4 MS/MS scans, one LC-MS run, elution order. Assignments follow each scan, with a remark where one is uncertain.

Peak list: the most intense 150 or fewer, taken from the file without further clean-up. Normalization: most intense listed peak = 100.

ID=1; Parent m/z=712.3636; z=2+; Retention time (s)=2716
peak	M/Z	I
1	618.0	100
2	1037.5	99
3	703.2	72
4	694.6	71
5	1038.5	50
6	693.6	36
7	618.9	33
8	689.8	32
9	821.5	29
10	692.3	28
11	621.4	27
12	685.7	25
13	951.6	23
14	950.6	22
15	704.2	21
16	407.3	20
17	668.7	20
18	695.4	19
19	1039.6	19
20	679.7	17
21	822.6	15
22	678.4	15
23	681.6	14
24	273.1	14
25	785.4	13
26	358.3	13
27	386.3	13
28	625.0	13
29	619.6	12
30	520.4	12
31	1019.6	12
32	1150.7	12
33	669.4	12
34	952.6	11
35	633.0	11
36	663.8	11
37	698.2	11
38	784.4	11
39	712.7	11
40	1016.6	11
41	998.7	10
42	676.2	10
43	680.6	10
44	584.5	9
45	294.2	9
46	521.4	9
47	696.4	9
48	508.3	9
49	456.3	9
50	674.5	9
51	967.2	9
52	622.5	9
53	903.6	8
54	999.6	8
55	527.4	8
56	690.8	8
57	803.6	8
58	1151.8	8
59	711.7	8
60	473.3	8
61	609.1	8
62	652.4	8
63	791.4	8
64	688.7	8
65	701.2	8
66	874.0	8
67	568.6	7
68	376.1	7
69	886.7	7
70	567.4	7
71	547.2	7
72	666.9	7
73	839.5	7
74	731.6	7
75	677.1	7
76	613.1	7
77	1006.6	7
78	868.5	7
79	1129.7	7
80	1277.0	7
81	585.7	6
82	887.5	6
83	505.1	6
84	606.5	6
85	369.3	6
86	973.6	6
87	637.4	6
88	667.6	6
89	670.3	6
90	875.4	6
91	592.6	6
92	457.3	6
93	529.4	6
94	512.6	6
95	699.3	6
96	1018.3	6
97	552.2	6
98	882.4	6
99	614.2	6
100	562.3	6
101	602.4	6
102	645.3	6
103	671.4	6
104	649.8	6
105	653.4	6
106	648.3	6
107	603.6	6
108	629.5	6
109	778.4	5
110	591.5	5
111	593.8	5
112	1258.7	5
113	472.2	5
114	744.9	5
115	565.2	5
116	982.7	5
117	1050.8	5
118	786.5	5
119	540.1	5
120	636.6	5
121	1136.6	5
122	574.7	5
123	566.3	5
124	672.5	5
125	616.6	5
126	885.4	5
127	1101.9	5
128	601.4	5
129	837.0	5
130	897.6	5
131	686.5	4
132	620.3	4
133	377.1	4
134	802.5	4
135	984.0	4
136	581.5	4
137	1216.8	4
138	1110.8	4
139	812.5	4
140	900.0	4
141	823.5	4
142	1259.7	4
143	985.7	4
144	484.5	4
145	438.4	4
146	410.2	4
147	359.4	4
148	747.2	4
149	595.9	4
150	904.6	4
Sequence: TGNISEEATLLM[Oxidation]K via the M+1 peak, 0.99
PTMs: oxidation on M12
Monoisotopic mass: 1421.7072 Da
Cleavages seen: 10 of 12
Source protein: Ribosomal processing cysteine protease Prp (SAMN02745229_02270, A0A1M5ZGL0)
Location: 75-87
Ions assigned: [(294.2, "y2"), (407.3, "y3"), (520.4, "y4"), (621.4, "y5"), (692.3, "y6"), (821.5, "y7"), (950.6, "y8"), (1037.5, "y9"), (1150.7, "y10"), (633.0, "y11^2+"), (273.1, "b3"), (386.3, "b4"), (473.3, "b5"), (602.4, "b6"), (802.5, "b8"), (903.6, "b9"), (1016.6, "b10"), (674.5, "y6-H2O"), (1019.6, "y9-H2O"), (369.3, "b4-NH3"), (456.3, "b5-NH3"), (784.4, "b8-H2O"), (785.4, "b8-NH3"), (885.4, "b9-H2O"), (1258.7, "b12-H2O"), (358.3, "a4"), (703.2, "precursor-H2O^2+"), (622.5, "y5 isotope"), (786.5, "b8-NH3 isotope"), (822.6, "y7 isotope"), (904.6, "b9 isotope"), (1038.5, "y9 isotope"), (1151.8, "y10 isotope")]

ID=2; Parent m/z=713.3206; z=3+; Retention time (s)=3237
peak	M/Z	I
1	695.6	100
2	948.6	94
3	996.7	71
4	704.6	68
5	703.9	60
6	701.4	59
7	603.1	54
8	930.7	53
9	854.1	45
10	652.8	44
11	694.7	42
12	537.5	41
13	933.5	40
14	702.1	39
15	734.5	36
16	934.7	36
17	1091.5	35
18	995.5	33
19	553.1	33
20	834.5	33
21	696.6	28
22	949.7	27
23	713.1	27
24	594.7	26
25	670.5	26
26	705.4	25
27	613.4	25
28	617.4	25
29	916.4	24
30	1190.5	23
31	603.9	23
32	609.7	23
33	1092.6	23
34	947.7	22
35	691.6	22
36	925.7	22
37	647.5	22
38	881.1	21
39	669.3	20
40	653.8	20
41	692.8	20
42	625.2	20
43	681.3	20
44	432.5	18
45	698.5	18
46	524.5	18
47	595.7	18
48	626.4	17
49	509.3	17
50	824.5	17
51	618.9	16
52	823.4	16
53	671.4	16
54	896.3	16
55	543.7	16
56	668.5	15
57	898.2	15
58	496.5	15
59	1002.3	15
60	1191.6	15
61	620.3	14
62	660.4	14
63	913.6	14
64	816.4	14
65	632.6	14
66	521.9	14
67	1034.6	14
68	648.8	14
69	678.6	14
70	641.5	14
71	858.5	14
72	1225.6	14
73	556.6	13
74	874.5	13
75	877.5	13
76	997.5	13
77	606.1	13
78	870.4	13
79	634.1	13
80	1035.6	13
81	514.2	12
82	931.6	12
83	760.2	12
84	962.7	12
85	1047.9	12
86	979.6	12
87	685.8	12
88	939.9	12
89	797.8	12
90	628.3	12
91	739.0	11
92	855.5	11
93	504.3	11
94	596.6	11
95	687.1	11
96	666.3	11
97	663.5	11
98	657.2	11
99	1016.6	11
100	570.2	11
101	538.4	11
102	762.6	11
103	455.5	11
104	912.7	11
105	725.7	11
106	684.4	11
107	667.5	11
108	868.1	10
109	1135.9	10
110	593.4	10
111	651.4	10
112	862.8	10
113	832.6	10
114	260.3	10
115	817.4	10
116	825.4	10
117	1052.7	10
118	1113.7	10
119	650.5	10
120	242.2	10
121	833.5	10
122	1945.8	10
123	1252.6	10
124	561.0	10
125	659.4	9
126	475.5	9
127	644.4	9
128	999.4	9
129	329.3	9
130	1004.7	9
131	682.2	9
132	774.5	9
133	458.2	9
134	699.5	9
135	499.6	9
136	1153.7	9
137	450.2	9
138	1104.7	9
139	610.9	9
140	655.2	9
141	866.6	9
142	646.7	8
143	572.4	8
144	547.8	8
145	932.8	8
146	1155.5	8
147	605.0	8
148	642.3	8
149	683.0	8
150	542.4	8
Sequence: YDNDYYVTGVN[Deamidated]ESNATALK, 0.60 / YDNDYYVTGVNESN[Deamidated]ATALK, 0.30
Positional isomers that this scan does not fully resolve.
Source protein: LPXTG-motif cell wall anchor domain-containing protein/fimbrial isopeptide formation D2 domain-containing protein (SAMN02745229_01516, A0A1M5YIL5)
Location: 99-117
Ions assigned for the leading candidate: [(260.3, "y2"), (432.5, "y4"), (617.4, "y6"), (704.6, "y7"), (948.6, "y9"), (1047.9, "y10"), (524.5, "y10^2+"), (1104.7, "y11"), (553.1, "y11^2+"), (603.1, "y12^2+"), (652.8, "y13^2+"), (734.5, "y14^2+"), (930.7, "y17^2+"), (834.5, "b6"), (933.5, "b7"), (1034.6, "b8"), (1091.5, "b9"), (1190.5, "b10"), (854.1, "b15^2+"), (939.9, "b17^2+"), (996.7, "b18^2+"), (1016.6, "b8-H2O"), (537.5, "b9-H2O^2+"), (949.7, "y9 isotope"), (1092.6, "b9 isotope"), (1191.6, "b10 isotope")]

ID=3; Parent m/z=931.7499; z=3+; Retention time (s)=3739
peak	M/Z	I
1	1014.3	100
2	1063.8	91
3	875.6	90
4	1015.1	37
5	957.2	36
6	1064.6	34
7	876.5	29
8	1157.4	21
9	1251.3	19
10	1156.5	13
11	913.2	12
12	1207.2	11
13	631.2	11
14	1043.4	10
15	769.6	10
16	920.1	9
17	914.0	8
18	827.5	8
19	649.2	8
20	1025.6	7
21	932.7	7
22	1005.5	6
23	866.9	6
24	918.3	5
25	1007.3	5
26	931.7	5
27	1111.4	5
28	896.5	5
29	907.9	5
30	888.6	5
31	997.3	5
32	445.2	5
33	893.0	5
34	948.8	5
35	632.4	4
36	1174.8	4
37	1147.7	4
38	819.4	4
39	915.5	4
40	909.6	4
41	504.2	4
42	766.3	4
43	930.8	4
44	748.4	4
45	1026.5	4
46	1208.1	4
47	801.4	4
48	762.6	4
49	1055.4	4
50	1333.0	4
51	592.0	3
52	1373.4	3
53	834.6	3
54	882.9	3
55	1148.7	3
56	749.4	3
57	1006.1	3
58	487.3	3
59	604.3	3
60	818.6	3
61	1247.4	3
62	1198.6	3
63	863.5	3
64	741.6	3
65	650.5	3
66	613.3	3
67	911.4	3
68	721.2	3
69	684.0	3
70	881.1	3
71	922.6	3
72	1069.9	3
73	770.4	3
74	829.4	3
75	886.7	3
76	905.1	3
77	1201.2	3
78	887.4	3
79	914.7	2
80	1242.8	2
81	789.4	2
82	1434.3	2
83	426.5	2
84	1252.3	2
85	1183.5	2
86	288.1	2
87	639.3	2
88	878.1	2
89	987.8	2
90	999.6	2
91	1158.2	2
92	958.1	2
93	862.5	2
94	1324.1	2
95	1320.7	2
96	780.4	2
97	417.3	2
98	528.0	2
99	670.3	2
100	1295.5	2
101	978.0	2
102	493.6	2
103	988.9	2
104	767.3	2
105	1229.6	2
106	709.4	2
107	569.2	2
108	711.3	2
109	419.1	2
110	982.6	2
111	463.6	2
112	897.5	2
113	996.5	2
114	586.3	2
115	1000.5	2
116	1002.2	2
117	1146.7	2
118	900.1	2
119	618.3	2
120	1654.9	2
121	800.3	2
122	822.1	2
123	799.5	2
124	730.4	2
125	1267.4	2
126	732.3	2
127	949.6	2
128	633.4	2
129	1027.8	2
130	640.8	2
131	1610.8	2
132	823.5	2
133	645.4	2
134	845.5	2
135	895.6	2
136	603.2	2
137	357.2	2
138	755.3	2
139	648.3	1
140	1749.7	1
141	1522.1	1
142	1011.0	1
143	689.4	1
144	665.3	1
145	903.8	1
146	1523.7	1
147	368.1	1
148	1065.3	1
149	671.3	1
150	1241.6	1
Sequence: EYSTWVNYPDGANIGAFSSN[Deamidated]DKDNK, 0.50 / EYSTWVNYPDGANIGAFSSNDKDN[Deamidated]K, 0.25 / EYSTWVNYPDGAN[Deamidated]IGAFSSNDKDNK, 0.15
Positional isomers that this scan does not fully resolve.
Source protein: LPXTG-motif cell wall anchor domain-containing protein (SAMN02745229_01515, A0A1M5YIK5)
Location: 1213-1237
Ions assigned for the leading candidate: [(504.2, "y4"), (1183.5, "y11"), (769.6, "y15^2+"), (827.5, "y16^2+"), (875.6, "y17^2+"), (957.2, "y18^2+"), (1014.3, "y19^2+"), (1063.8, "y20^2+"), (1157.4, "y21^2+"), (1207.2, "y22^2+"), (1251.3, "y23^2+"), (766.3, "b6"), (1043.4, "b8"), (767.3, "b6 isotope")]

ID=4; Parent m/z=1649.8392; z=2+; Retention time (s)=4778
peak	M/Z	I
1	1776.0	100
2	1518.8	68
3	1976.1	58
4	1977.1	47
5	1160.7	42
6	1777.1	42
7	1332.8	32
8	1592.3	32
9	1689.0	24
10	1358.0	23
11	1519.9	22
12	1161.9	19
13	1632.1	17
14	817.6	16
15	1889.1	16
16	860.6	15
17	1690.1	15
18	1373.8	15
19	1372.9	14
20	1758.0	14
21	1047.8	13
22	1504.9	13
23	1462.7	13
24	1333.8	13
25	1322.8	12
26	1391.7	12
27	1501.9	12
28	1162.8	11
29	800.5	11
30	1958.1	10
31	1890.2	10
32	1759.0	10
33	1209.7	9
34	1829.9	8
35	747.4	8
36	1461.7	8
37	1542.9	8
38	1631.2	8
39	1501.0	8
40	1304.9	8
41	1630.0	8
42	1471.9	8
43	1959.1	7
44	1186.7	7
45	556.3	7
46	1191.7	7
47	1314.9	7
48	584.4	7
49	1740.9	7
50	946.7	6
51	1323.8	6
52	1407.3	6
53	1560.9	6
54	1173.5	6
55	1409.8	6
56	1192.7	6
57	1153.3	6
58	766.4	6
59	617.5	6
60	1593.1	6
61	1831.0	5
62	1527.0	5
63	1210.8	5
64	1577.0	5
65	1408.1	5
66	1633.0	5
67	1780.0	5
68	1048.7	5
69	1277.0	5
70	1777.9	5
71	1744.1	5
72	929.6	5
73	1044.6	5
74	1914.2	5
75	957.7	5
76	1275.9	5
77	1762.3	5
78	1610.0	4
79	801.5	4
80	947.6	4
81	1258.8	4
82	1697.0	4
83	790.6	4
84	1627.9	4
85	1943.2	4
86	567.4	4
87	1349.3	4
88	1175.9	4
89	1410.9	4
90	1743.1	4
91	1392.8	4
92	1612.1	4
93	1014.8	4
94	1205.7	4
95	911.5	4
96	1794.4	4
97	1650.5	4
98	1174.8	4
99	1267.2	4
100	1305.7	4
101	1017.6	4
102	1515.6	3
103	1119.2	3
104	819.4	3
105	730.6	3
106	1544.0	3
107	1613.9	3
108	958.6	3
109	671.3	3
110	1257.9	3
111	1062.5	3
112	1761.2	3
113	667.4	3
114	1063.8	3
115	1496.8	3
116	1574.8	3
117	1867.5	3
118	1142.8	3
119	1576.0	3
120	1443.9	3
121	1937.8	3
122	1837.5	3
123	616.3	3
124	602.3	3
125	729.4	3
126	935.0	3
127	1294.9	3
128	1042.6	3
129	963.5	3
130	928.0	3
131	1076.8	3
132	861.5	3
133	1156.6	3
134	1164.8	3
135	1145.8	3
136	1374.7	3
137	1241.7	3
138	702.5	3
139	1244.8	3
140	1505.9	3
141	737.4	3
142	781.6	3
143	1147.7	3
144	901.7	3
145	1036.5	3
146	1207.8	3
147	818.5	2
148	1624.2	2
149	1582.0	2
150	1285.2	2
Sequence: DLQQVYLDSFLSISGIGEGDITETVNKLDK via the M+1 peak, 0.99
PTMs: none
Monoisotopic mass: 3296.6664 Da
Cleavages seen: 19 of 29
Source protein: Twitching motility protein PilT (SAMN02745229_01087, A0A1M5WPM0)
Location: 78-107
Ions assigned: [(617.5, "y5"), (817.6, "y7"), (946.7, "y8"), (1047.8, "y9"), (1160.7, "y10"), (1275.9, "y11"), (1332.8, "y12"), (1461.7, "y13"), (1518.8, "y14"), (1632.1, "y15"), (1689.0, "y16"), (1776.0, "y17"), (1889.1, "y18"), (1976.1, "y19"), (1358.0, "y25^2+"), (1592.3, "y29^2+"), (584.4, "b5"), (747.4, "b6"), (860.6, "b7"), (1209.7, "b10"), (1322.8, "b11"), (1409.8, "b12"), (1610.0, "b14"), (1780.0, "b16"), (800.5, "y7-NH3"), (929.6, "y8-NH3"), (1258.8, "y11-NH3"), (1443.9, "y13-H2O"), (1501.9, "y14-NH3"), (1613.9, "y15-H2O"), (1758.0, "y17-H2O"), (1958.1, "y19-H2O"), (567.4, "b5-NH3"), (729.4, "b6-H2O"), (1044.6, "b9-H2O"), (1191.7, "b10-H2O"), (1391.7, "b12-H2O"), (1504.9, "b13-H2O"), (801.5, "y7-NH3 isotope"), (818.5, "y7 isotope"), (861.5, "b7 isotope"), (1048.7, "y9 isotope"), (1210.8, "b10 isotope"), (1323.8, "b11 isotope"), (1333.8, "y12 isotope"), (1410.9, "b12 isotope"), (1519.9, "y14 isotope"), (1633.0, "y15 isotope"), (1690.1, "y16 isotope"), (1777.1, "y17 isotope"), (1890.2, "y18 isotope"), (1977.1, "y19 isotope")]

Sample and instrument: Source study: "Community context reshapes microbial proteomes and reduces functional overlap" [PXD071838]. The sample was digested using trypsin. Which fragmentation method? CID. The fragment scans are low resolution (about ±0.5 m/z).